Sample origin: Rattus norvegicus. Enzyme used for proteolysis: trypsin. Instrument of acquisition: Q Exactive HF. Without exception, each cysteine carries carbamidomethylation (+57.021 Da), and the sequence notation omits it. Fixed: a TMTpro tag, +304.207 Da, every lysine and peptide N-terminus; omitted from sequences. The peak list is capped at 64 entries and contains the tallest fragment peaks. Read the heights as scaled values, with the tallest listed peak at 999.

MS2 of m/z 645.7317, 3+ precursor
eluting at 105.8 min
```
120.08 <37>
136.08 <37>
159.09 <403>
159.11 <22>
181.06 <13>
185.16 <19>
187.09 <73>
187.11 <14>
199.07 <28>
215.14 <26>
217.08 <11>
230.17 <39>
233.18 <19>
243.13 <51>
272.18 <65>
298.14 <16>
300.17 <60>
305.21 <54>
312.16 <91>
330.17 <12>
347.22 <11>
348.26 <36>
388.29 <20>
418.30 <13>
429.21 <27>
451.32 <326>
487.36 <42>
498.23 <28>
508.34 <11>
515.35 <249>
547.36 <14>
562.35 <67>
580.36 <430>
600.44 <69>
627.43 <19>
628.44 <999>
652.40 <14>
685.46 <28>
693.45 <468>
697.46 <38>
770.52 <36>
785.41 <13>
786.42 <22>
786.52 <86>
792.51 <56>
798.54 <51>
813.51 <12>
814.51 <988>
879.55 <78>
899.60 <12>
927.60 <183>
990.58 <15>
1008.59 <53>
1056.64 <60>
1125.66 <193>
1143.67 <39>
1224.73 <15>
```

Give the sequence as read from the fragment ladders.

Charge 3+ and m/z 645.7317 put the neutral mass of the precursor at 1934.173 Da.

The y ladder begins at 19.018 (water plus a proton) and is read from the C-terminus:
y1 451.32: +432.30 = K(+304.21)
y2 580.36: +129.04 = E
y3 693.45: +113.09 = L/I
y4 792.51: +99.06 = V
y5 879.55: +87.04 = S
y6 1008.59: +129.04 = E
What remains between the final y ion and the whole peptide (MH+)? 926.59 = a gap of unknown composition

b series (read from the N-terminus; start 1.007, a proton):
b2 515.35: +514.34 = perhaps L/I + P, after taking off the terminal +304.21 (order unknown)
b3 628.44: +113.09 = L/I
b4 814.51: +186.07 = W
b5 927.60: +113.09 = L/I
b6 1056.64: +129.04 = E
b7 1143.67: +87.03 = S

Combined: [514.34]LWLESVLEK. These steps give only the mass of each gap. L = Leu or Ile.

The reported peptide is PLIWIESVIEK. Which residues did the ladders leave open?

- [+304.2071]-PL: calculated 514.344, observed 514.34
Calculated mass 1934.174 Da; observed 1934.173 Da.

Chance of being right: 99%
Fragment matches: 451.32: y1, 580.36: y2, 693.45: y3, 347.22: y3++, 792.51: y4, 879.55: y5, 1008.59: y6, 515.35: b2, 628.44: b3, 814.51: b4, 927.60: b5, 1056.64: b6, 1143.67: b7, 562.35: y2-H2O, 990.58: y6-H2O, 1125.66: b7-H2O, 1224.73: b8-H2O, 487.36: a2, 600.44: a3, 786.52: a4, 899.60: a5, 159.11: internal-SV-CO, 187.11: internal-SV, 199.07: internal-ES-H2O, 215.14: internal-IE-CO, 217.08: internal-ES, 243.13: internal-IE, 272.18: internal-IW-CO, 300.17: internal-IW, 312.16: internal-IES-H2O, 330.17: internal-IES, 429.21: internal-WIE, 159.09: imm. W, 305.21: tag ion